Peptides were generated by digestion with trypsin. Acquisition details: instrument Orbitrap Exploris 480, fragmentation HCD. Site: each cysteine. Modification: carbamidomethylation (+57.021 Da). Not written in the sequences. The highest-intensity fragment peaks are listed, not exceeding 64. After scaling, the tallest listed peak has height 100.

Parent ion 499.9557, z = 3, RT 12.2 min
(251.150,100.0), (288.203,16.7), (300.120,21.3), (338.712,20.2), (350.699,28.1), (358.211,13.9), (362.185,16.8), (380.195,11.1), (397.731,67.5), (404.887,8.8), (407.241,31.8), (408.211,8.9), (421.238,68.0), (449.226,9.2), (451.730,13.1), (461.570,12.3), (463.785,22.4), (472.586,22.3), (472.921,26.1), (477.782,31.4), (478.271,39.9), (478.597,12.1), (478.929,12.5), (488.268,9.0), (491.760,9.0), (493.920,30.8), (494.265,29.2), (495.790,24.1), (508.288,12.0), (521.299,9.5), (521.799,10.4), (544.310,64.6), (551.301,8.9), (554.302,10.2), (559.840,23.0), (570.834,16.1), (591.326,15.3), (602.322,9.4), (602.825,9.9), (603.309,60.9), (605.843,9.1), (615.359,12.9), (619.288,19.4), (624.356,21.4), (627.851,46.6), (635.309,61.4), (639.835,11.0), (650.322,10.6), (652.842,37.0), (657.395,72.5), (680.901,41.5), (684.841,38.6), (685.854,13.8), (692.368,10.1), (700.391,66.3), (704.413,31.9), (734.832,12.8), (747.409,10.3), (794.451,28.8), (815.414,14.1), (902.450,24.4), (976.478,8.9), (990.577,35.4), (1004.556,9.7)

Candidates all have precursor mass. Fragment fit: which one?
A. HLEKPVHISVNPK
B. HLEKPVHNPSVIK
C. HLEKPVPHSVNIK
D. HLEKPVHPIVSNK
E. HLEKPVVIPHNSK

Answer: A
Series b and y, matched ions: 19 for A, 13 for B, 11 for C, 13 for D and 11 for E.

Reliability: 0.99
Assignments:
m/z 358.211: y3
m/z 544.310: y5
m/z 657.395: y6
m/z 794.451: y7
m/z 397.731: y7²⁺
m/z 990.577: y9
m/z 495.790: y9²⁺
m/z 559.840: y10²⁺
m/z 624.356: y11²⁺
m/z 680.901: y12²⁺
m/z 251.150: b2
m/z 380.195: b3
m/z 508.288: b4
m/z 704.413: b6
m/z 421.238: b7²⁺
m/z 477.782: b8²⁺
m/z 521.299: b9²⁺
m/z 570.834: b10²⁺
m/z 627.851: b11²⁺
m/z 615.359: y11-H2O²⁺
m/z 362.185: b3-H2O
m/z 521.799: b9²⁺ isotope